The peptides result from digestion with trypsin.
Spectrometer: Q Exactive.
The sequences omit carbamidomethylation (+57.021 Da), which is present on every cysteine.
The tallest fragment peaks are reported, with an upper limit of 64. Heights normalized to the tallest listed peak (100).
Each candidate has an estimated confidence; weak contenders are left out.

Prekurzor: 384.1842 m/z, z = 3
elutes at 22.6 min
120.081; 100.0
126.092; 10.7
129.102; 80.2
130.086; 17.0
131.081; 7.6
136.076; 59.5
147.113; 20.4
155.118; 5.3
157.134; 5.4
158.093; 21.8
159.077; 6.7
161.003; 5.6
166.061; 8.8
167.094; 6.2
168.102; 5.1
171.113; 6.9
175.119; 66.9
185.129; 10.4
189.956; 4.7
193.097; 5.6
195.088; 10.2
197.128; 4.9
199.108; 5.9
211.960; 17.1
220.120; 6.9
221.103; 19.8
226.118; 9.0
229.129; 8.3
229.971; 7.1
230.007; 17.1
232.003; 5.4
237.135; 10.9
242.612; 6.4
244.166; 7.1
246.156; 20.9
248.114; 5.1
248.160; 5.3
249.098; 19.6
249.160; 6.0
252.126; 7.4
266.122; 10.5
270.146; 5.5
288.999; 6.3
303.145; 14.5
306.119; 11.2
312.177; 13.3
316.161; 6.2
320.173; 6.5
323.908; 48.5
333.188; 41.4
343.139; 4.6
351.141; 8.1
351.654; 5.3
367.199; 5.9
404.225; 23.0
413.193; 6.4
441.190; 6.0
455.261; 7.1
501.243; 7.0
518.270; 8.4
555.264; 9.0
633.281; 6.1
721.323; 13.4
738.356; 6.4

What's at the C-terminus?
Arginine, symbol R.

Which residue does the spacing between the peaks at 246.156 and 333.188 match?
The match is serine (S): gap 87.032, residue mass 87.032.

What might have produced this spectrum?
FQHGYNASAR
Confidence: confident
Other contenders: none

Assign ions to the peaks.
Imm-F at 120.081; internal AS-CO at 131.081; Imm-Y at 136.076; y1-NH3 at 158.093; internal AS at 159.077; internal HG-CO at 167.094; y1 at 175.119; internal HG at 195.088; y2-NH3 at 229.129; y2 at 246.156; internal QH at 266.122; y3-NH3 at 316.161; y3 at 333.188; y4 at 404.225; b3 at 413.193; y5-NH3 at 501.243; y5 at 518.270; b5 at 633.281; y7-NH3 at 721.323; y7 at 738.356